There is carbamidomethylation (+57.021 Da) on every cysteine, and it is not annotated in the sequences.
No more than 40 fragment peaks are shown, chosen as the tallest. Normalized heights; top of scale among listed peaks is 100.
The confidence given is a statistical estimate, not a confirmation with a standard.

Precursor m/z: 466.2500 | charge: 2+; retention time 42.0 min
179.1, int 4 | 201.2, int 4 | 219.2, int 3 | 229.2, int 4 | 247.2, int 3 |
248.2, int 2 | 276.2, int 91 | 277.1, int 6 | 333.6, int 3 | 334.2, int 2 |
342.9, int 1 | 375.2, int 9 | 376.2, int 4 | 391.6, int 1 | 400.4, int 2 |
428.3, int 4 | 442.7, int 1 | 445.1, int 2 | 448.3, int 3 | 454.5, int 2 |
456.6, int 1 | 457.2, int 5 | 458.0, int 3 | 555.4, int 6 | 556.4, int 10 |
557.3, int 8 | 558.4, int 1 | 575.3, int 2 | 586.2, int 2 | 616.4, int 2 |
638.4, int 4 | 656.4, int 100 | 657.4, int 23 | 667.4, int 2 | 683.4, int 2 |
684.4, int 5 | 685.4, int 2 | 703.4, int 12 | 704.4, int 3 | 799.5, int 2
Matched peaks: 179.1 [y1 +C], 276.2 [y2 +P], 375.2 [y3 +V], 575.3 [y5 +TV], 703.4 [y6 +K], 229.2 [b2 +DL], 656.4 [b6], 799.5 [y7-NH3], 638.4 [b6-H2O], 201.2 [a2], 657.4 [b6 13C], 704.4 [y6 13C]
Assignment: DLKTVVPC
Match confidence: 99%
Other contenders: none
Mods: only the fixed ones
Formula: C40H70N10O13S
Calculated monoisotopic mass: 930.4845 Da
Intensity explained: 75%
Backbone bonds with an ion: 5 of 7
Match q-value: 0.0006
Protein match: Cytoplasmic aconitate hydratase (ACO1, P21399)
Taxon: Homo sapiens
Precursor neutral mass: 930.485 Da
Peptide ends: one end was not made by the enzyme

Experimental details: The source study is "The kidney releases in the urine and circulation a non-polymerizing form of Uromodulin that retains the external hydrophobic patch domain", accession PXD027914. The biological source of the sample is Homo sapiens. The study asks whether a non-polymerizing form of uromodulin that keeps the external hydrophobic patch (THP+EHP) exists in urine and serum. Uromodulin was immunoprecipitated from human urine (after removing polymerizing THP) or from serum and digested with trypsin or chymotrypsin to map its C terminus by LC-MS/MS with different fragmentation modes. The proteins were cleaved with chymotrypsin. Fragmentation was done with CID. The fragment scans are low resolution (about ±0.5 m/z).